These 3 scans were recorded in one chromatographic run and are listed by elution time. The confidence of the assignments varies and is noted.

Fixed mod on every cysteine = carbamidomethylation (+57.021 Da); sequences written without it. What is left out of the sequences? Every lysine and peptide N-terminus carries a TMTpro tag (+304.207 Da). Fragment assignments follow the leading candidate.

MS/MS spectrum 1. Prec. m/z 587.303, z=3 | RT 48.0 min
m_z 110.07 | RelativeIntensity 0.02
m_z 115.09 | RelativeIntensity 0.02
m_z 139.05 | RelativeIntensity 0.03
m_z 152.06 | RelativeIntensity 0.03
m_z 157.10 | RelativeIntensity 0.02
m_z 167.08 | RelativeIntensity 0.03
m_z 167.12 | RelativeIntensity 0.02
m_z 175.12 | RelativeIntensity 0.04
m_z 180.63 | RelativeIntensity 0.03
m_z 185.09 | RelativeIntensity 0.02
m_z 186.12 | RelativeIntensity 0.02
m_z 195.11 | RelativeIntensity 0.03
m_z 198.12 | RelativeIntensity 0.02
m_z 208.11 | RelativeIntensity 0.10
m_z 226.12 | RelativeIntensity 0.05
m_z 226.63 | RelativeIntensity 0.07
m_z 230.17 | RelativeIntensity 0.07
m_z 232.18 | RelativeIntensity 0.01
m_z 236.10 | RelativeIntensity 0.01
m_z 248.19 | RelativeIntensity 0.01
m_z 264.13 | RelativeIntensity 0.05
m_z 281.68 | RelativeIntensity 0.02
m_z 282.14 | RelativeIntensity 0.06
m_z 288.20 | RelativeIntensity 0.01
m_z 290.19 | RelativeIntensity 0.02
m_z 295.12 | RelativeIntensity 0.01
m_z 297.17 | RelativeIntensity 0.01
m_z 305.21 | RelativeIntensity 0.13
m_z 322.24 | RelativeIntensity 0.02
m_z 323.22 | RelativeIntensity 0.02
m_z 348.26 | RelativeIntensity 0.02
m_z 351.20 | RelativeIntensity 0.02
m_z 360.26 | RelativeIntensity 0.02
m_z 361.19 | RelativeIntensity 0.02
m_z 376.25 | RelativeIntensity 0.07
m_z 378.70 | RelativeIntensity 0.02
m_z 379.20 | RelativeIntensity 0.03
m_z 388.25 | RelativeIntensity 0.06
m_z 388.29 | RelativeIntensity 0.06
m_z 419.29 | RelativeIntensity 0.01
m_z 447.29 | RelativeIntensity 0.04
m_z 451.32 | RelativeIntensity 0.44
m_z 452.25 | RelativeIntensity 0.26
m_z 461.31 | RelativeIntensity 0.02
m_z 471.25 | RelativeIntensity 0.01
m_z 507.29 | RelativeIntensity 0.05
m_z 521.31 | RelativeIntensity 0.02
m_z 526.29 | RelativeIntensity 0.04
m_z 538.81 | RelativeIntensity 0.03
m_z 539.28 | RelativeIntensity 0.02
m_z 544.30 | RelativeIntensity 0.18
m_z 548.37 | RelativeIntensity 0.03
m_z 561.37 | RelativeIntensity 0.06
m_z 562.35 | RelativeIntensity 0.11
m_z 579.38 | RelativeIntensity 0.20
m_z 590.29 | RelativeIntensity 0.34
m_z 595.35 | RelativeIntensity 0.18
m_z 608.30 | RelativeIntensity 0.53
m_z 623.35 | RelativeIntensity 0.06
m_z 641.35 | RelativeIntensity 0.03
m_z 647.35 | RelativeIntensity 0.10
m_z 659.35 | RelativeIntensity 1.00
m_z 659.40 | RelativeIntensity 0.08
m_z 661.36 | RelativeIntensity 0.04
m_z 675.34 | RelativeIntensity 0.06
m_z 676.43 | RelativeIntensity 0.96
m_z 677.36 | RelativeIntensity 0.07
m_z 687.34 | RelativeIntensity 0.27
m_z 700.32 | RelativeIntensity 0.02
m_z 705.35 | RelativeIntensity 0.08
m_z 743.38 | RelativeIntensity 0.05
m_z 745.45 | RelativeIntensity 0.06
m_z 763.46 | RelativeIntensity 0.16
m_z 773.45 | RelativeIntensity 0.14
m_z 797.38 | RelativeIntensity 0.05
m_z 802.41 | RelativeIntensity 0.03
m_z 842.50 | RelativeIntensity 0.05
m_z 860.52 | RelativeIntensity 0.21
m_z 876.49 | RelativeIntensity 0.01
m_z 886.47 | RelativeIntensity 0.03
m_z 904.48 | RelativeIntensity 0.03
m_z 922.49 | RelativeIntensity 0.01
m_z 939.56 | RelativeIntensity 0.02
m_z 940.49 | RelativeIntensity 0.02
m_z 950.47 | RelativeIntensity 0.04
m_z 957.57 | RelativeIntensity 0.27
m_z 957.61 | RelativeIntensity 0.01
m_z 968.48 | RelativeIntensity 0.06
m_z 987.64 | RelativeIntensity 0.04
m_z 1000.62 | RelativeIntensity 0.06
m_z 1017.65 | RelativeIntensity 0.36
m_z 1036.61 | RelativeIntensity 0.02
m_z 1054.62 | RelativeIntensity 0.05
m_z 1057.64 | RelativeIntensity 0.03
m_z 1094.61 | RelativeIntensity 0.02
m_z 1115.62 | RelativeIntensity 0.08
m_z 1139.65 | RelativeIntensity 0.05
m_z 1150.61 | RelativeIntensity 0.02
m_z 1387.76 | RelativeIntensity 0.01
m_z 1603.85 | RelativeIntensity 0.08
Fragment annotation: 451.32 is y1, 579.38 is y2, 290.19 is y2++, 676.43 is y3, 763.46 is y4, 860.52 is y5, 957.57 is y6, 1054.62 is y7, 452.25 is b1, 539.28 is b2, 561.37 is y2-H2O, 562.35 is y2-NH3, 281.68 is y2-NH3++, 659.40 is y3-NH3, 745.45 is y4-H2O, 842.50 is y5-H2O, 939.56 is y6-H2O, 1036.61 is y7-H2O, 608.30 is b3-H3PO4, 705.35 is b4-H3PO4, 802.41 is b5-H3PO4, 157.10 is internal PS-CO, 167.08 is internal PS-H2O, 167.12 is internal PP-CO, 185.09 is internal PS, 195.11 is internal PP, 198.12 is internal PQ-CO, 226.12 is internal PQ, 264.13 is internal PPS-H2O, 282.14 is internal PPS, 379.20 is internal PPPS, 305.21 is tag ion
Sequence: M(ox)SS(ph)PPPSPQK (0.98)
From protein: Fibronectin type-III domain-containing protein 3A (Fndc3a, Q8BX90); Order not fixed by the main ion series: none

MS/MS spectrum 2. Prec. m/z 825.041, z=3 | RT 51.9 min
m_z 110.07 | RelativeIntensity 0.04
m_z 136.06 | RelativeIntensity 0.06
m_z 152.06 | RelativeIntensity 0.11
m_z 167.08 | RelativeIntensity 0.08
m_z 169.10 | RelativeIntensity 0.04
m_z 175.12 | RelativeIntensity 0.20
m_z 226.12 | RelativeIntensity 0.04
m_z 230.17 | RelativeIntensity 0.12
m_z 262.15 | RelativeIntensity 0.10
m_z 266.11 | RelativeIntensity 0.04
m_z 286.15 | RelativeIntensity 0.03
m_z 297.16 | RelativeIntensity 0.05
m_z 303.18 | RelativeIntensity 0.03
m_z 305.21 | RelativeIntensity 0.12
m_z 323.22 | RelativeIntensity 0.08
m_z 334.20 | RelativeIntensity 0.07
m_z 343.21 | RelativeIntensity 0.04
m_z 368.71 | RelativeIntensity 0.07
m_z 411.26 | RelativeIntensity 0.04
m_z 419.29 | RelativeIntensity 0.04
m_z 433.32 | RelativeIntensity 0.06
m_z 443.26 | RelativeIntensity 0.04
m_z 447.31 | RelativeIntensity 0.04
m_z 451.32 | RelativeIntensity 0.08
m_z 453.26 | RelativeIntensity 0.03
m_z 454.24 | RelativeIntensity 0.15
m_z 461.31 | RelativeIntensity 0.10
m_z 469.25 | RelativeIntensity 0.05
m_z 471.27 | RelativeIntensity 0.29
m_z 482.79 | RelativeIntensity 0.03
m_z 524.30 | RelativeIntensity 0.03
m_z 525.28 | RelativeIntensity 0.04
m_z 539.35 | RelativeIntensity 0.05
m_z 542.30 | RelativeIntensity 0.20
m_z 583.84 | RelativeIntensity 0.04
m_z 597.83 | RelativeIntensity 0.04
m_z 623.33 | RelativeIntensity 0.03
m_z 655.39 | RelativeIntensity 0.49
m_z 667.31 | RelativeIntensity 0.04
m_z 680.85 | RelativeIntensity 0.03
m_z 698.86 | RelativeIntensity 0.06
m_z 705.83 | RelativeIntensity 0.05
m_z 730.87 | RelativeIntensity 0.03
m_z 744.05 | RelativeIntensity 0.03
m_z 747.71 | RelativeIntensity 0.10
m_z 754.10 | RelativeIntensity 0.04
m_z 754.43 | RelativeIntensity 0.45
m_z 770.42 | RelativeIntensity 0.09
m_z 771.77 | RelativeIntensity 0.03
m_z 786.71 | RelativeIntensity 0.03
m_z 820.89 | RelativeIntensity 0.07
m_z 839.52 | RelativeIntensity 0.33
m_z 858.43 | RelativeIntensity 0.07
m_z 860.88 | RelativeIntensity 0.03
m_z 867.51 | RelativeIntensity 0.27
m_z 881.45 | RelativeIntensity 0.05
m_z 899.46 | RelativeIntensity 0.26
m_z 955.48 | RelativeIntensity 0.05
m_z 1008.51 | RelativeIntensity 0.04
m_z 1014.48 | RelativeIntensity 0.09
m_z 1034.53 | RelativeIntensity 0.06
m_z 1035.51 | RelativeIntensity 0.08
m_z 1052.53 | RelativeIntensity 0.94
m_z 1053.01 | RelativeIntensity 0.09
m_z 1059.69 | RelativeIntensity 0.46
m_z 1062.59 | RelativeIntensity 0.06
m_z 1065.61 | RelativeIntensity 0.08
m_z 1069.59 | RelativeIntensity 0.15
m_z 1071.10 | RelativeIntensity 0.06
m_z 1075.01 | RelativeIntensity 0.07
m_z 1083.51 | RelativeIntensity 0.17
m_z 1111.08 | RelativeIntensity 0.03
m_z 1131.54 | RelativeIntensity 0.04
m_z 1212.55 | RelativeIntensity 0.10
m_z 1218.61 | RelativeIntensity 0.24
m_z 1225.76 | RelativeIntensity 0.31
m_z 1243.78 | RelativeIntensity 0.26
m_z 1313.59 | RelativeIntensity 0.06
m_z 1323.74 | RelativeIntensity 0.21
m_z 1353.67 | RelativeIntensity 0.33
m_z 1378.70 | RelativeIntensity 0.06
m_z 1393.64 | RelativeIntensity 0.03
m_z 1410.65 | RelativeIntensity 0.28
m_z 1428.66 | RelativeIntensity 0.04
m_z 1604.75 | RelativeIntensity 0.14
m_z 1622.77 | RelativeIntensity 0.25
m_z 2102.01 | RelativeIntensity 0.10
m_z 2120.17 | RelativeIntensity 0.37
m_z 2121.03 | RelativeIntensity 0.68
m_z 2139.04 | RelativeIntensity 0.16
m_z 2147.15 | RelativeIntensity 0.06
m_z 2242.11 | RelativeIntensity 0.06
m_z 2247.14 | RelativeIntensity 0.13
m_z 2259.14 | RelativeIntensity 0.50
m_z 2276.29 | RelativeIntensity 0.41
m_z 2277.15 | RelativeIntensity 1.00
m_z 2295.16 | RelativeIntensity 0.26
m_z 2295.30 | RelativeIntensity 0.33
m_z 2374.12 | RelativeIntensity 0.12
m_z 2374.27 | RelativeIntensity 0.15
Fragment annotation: 175.12 is y1, 303.18 is y2, 471.27 is y4, 542.30 is y5, 655.39 is y6, 770.42 is y7, 899.46 is y8, 1014.48 is y9, 461.31 is b1, 286.15 is y2-NH3, 453.26 is y4-H2O, 454.24 is y4-NH3, 525.28 is y5-NH3, 881.45 is y8-H2O, 1083.51 is y10-H3PO4, 1212.55 is y11-H3PO4, 1313.59 is y12-H3PO4, 1410.65 is y13-H3PO4, 705.83 is y13-H3PO4++, 334.20 is b3-H3PO4++, 754.43 is b4-H3PO4, 867.51 is b5-H3PO4, 482.79 is b6-H3PO4++, 1065.61 is b7-H3PO4, 597.83 is b8-H3PO4++, 860.88 is b12-H3PO4++, 433.32 is a1, 297.16 is internal PAQ, 110.07 is H immonium, 305.21 is tag ion
Sequence: RHS(ph)SLPTES(ph)DEDIAPAQR (0.60); else RHSS(ph)LPTES(ph)DEDIAPAQR (0.35)
Too few site-determining ions to place the modification firmly.
From protein: AP-3 complex subunit delta-1 (Ap3d1, O54774)

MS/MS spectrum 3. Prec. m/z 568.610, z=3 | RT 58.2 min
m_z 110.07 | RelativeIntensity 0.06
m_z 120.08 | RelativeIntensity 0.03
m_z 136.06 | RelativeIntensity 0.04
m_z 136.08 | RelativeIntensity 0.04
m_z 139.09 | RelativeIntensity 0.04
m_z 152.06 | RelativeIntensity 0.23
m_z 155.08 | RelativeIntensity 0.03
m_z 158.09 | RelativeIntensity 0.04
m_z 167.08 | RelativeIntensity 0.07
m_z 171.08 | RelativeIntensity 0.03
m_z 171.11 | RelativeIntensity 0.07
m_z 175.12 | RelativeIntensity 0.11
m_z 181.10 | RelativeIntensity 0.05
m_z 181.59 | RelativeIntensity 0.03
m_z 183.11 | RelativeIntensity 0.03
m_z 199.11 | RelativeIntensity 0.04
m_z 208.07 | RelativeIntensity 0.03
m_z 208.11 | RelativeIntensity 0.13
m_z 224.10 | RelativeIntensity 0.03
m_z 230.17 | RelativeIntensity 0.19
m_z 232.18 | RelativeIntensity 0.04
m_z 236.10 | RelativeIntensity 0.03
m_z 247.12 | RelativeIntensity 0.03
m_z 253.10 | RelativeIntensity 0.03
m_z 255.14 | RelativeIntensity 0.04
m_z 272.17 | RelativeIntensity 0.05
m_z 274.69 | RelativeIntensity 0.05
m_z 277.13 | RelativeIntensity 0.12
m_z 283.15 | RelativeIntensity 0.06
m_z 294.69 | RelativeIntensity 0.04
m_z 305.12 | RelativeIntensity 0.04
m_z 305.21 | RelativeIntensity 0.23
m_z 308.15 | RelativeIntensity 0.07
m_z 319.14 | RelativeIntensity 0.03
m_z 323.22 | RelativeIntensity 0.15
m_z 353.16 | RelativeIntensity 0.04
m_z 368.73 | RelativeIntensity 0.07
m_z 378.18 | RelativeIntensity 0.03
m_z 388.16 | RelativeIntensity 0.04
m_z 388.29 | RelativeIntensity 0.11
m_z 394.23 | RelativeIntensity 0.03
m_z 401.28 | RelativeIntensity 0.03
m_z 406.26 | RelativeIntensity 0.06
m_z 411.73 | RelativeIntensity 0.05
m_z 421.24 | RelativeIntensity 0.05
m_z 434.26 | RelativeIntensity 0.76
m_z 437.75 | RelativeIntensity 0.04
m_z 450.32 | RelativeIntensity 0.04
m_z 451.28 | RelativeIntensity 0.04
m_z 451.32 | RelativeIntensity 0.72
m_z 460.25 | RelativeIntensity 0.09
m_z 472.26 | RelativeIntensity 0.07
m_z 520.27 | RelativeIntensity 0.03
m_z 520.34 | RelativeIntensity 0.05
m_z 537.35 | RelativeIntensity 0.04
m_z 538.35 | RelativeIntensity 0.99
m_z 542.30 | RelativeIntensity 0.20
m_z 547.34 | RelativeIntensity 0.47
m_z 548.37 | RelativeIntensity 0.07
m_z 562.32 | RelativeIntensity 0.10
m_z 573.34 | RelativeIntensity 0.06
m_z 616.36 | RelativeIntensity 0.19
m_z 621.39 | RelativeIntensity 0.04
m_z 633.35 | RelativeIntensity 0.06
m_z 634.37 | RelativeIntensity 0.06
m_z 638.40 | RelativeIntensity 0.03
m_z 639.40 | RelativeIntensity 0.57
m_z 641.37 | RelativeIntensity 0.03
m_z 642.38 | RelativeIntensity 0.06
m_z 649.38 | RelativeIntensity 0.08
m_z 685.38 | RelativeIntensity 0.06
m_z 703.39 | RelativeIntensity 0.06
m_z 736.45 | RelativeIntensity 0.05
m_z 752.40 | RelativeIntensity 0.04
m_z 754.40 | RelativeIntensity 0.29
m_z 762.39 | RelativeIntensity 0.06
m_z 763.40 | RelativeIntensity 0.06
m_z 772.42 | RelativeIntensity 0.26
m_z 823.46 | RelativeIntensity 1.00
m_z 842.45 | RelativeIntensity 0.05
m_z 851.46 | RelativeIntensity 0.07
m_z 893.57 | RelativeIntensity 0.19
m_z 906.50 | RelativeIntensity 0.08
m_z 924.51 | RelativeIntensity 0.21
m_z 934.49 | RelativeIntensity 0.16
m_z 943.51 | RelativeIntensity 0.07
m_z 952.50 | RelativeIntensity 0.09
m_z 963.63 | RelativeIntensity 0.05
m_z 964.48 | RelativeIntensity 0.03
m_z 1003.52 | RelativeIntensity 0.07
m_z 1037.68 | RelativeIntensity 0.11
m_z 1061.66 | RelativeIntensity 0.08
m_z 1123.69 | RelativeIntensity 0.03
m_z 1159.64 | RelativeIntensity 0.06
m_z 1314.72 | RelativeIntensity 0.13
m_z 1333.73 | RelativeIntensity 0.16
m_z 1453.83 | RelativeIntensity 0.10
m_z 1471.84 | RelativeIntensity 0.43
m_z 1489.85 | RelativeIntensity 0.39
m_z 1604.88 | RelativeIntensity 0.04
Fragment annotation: 451.32 is y1, 538.35 is y2, 639.40 is y3, 736.45 is y4, 368.73 is y4++, 434.26 is b1, 547.34 is b2, 634.37 is b3, 520.34 is y2-H2O, 621.39 is y3-H2O, 616.36 is b3-H2O, 703.39 is b4-H3PO4, 406.26 is a1, 305.21 is tag ion
Sequence: EISS(ph)S(ph)PTSK (0.95); else EIS(ph)SS(ph)PTSK (0.05)
Too few site-determining ions to place the modification firmly.
From protein: Serine/arginine repetitive matrix protein 2 (Srrm2, Q8BTI8); Order not fixed by the main ion series: none

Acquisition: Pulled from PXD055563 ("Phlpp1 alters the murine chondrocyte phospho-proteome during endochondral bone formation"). The sample material stems from Mus musculus. Conditions of this sample: material: chondrocytes; extract: phosphopeptide enriched (Fe-NTA); fraction: 12. Protease: trypsin. Note that the instrument was Orbitrap Fusion Lumos.